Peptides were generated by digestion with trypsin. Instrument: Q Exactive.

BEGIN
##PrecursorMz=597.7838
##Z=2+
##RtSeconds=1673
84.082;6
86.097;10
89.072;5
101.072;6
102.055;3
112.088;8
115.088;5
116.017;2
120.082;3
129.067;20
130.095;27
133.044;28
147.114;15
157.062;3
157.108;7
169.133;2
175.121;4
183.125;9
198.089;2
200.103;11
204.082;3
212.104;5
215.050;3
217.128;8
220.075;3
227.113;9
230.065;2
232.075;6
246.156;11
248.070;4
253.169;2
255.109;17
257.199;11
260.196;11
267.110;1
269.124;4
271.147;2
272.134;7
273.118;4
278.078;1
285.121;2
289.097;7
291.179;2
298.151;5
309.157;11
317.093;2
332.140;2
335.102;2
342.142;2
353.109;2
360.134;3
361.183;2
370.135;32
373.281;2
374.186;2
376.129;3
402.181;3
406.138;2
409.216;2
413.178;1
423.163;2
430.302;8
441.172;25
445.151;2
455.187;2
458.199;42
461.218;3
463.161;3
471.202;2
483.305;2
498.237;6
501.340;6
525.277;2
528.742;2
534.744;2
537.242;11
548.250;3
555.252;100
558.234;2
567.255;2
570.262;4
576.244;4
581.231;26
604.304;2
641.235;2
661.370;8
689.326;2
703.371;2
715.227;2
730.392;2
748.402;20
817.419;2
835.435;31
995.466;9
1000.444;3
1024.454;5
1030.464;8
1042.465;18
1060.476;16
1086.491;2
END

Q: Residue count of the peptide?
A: Residue count: 12.

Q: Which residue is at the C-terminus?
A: The residue is lysine (K).

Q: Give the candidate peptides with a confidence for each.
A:
- AGAC[Carbamidomethyl]SSC[Carbamidomethyl]AGIIK (prob. 0.99)

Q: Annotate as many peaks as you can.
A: 147.114 -> y1 +K | 260.196 -> y2 +I | 373.281 -> y3 +I | 430.302 -> y4 +G | 501.340 -> y5 +A | 661.370 -> y6 +C[Carbamidomethyl] | 748.402 -> y7 +S | 835.435 -> y8 +S | 995.466 -> y9 +C[Carbamidomethyl] | 498.237 -> y9^2 | 129.067 -> b2 +AG | 200.103 -> b3 +A | 360.134 -> b4 +C[Carbamidomethyl] | 730.392 -> y7-18 | 817.419 -> y8-18 | 409.216 -> y8-18^2 | 101.072 -> a2 | 332.140 -> a4 | 289.097 -> internal GAC[Carbamidomethyl] | 317.093 -> internal C[Carbamidomethyl]SS-18 | 335.102 -> internal C[Carbamidomethyl]SS | 376.129 -> internal GAC[Carbamidomethyl]S | 402.181 -> internal C[Carbamidomethyl]AGI | 406.138 -> internal AC[Carbamidomethyl]SS | 84.082 -> imm(K-17) | 86.097 -> imm(L/I) | 133.044 -> imm(C(cam))